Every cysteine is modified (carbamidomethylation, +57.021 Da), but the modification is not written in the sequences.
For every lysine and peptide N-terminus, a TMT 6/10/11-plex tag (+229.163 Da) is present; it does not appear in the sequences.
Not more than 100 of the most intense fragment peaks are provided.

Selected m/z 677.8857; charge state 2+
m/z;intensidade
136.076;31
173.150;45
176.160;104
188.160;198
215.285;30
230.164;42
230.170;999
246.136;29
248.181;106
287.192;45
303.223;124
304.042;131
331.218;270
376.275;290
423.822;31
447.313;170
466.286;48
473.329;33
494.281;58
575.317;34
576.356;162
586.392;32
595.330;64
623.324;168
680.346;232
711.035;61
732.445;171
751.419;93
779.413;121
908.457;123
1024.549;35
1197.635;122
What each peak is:
376.275,y1+ +K
447.313,y2+ +A
576.356,y3+ +E
1024.549,y7+
331.218,b1+ +T
779.413,b5+
908.457,b6+ +E
303.223,a1+
473.329,a3+
751.419,a5+
136.076,imm Y
230.170,tag ion
Best match: TLGYDEAK (98%)
Modified residues: only the fixed ones
Elemental formula: C55[13C]8H101N11[15N]2O19
Calculated monoisotopic mass: 1353.7546 Da
Mass error: +1.7 ppm
Bond coverage: 4 of 7
Order not fixed by the main ion series: L2-D5

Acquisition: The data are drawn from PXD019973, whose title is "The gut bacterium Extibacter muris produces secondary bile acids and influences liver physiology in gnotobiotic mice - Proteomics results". This sample is of Mus musculus origin. Recorded for this sample: material: liver. Peptides were produced with trypsin as the protease. Spectra were acquired on Q Exactive HF.